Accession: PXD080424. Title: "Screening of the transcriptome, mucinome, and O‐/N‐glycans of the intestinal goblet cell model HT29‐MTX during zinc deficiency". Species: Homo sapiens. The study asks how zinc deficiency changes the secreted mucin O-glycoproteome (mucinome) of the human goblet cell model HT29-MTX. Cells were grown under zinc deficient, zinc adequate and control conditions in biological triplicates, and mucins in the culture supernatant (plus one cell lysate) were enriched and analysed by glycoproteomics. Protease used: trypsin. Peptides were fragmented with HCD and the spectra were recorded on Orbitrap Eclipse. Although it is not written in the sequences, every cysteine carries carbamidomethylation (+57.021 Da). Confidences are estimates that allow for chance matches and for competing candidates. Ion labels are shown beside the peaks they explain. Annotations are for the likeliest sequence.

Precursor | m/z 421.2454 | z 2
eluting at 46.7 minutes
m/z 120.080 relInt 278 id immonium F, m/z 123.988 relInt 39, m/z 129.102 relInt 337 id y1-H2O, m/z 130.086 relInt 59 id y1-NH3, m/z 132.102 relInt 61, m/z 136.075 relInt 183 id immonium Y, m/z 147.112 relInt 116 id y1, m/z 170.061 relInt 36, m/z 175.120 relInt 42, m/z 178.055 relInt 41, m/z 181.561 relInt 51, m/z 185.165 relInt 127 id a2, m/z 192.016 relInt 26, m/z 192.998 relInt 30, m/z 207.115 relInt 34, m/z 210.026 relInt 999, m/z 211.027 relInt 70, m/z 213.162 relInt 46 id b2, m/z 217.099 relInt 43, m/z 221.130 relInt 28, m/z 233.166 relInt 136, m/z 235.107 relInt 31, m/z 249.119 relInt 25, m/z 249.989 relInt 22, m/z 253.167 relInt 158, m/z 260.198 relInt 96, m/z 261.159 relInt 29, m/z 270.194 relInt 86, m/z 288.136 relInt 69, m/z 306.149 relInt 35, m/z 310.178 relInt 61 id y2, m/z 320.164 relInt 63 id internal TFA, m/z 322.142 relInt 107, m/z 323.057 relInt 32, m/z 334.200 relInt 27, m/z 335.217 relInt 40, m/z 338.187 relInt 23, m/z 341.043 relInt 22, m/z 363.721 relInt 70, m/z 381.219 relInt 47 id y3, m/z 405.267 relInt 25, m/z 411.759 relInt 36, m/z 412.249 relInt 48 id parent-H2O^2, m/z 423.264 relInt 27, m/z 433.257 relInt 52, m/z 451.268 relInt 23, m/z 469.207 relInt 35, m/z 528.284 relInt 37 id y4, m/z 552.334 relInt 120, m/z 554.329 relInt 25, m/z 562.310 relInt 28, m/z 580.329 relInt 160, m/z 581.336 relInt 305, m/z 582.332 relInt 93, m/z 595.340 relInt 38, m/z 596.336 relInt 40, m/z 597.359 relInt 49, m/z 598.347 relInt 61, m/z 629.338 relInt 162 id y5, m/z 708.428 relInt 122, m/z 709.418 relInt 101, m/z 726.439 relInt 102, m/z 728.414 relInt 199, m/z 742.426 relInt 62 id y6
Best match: VLTFAYK
Match probability: 99%
Next best: none found
Modifications: none; Elemental formula: C42H64N8O10; Backbone bonds with an ion: 6 of 6; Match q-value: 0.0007; Observed mass: 840.476 Da